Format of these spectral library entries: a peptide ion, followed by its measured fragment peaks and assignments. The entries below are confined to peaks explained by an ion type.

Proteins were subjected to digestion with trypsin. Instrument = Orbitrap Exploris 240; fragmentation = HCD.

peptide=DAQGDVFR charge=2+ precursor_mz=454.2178
101.071  483 "immonium Q"
120.081  543 "immonium F"
158.093  40 "y1-NH3+"
159.077  867 "a2+"
169.061  53 "b2-H2O+"
175.119  301 "y1+"
186.087  93 "internal QG"
187.072  324 "b2+"
200.104  47 "internal AQ"
305.161  60 "y2-NH3+"
315.131  48 "b3+"
322.188  321 "y2+"
352.180  345 "y6-H2O++"
361.185  51 "y6++"
421.256  325 "y3+"
536.285  128 "y4+"
593.305  999 "y5+"
703.354  68 "y6-H2O+"
704.337  401 "y6-NH3+"
721.363  919 "y6+"
Assignment confidence: 99%

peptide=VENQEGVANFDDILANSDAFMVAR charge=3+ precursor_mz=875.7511
101.071  153 "immonium Q"
102.055  101 "immonium E"
120.081  999 "immonium F"
143.118  178 "internal VA-CO"
157.134  146 "internal LA-CO"
171.113  137 "internal VA"
175.119  407 "y1+"
185.129  137 "internal LA"
186.088  109 "internal AN"
201.124  251 "a2+"
229.118  198 "b2+"
243.110  109 "internal NQ"
246.157  211 "y2+"
378.130  156 "internal FDD"
476.267  173 "y4+"
492.173  109 "internal NFDD"
600.263  168 "b5+"
623.334  212 "y5+"
640.262  101 "b6-NH3+"
694.374  340 "y6+"
739.324  210 "b7-NH3+"
756.351  229 "b7+"
809.398  316 "y7+"
827.395  100 "b8+"
896.432  405 "y8+"
993.454  167 "y9-NH3+"
1010.474  849 "y9+"
1064.486  216 "y10-NH3+"
1081.510  929 "y10+"
1177.569  102 "y11-NH3+"
1194.595  483 "y11+"
1318.550  223 "b12+"
Assignment confidence: 99%

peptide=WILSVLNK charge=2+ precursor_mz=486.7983
129.102  164 "y1-H2O+"
130.087  57 "y1-NH3+"
147.113  144 "y1+"
159.092  462 "immonium W"
187.108  265 "internal SV"
201.124  70 "internal LS"
228.135  48 "internal LN"
244.130  36 "y2-NH3+"
261.156  261 "y2+"
272.176  999 "a2+"
282.182  130 "internal LSV-H2O"
300.172  161 "b2+"
300.192  73 "internal LSV"
357.212  38 "y3-NH3+"
374.241  184 "y3+"
473.308  67 "y4+"
478.282  37 "parent-NH3++"
560.340  302 "y5+"
673.425  841 "y6+"
786.509  155 "y7+"
Assignment confidence: 99%

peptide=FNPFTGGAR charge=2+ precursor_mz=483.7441
112.087  37 "immonium R-NH3"
120.081  943 "immonium F"
158.093  34 "y1-NH3+"
175.119  212 "y1+"
217.134  253 "internal PF-CO"
234.124  70 "a2+"
245.092  172 "b2-NH3+"
245.128  106 "internal PF"
262.119  223 "b2+"
295.656  32 "y6-H2O++"
303.178  144 "y3+"
344.182  138 "y7-H2O++"
346.177  36 "internal PFT"
353.188  327 "y7++"
360.200  127 "y4+"
461.248  477 "y5+"
475.231  35 "parent-NH3++"
590.306  33 "y6-H2O+"
608.315  279 "y6+"
688.349  29 "y7-NH3+"
705.369  999 "y7+"
Assignment confidence: 99%

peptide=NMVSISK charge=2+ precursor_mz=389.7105
104.053  244 "immonium M"
129.102  669 "y1-H2O+"
130.086  405 "y1-NH3+"
147.113  739 "y1+"
216.134  132 "y2-H2O+"
218.096  559 "a2+"
229.065  187 "b2-NH3+"
234.145  815 "y2+"
246.092  168 "b2+"
345.160  92 "b3+"
347.229  190 "y3+"
434.262  999 "y4+"
533.330  921 "y5+"
664.372  262 "y6+"
Assignment confidence: 99%